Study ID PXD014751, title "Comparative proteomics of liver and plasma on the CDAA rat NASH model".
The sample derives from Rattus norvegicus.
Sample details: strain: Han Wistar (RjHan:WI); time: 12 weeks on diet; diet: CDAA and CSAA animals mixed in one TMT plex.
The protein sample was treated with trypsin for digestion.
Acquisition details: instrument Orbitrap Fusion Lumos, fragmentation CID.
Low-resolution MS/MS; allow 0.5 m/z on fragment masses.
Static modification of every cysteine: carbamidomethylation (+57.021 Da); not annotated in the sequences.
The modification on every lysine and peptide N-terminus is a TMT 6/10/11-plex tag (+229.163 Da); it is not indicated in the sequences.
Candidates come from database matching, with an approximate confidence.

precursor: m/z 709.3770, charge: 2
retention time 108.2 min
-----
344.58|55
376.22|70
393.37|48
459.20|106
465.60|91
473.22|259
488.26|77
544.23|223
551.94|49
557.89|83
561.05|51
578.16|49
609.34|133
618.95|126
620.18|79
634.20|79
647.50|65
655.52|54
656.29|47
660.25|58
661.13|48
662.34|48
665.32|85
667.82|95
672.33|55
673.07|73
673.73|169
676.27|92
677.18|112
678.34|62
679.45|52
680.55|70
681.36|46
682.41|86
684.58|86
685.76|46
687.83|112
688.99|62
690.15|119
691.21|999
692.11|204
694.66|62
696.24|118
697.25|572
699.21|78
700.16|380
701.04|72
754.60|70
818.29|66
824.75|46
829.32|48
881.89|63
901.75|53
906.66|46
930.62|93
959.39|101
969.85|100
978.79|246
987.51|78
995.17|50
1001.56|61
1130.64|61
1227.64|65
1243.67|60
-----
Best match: NDITQEAELR
Confidence: high
Competing matches: n/a
Modifications: only the fixed ones
Formula: C56[13C]4H101N16[15N]O22
Error: -1.2 ppm
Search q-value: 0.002
Specificity: one end was not made by the enzyme
Order not fixed by the main ion series: N1-D2, I3-E6
Fragment matches: 700.16 is precursor-H2O 2+, 544.23 is a3, 459.20 is b2, 959.39 is y8, 930.62 is b6, 488.26 is y4, 1130.64 is b8, 1001.56 is b7, 1243.67 is b9, 655.52 is b4-H2O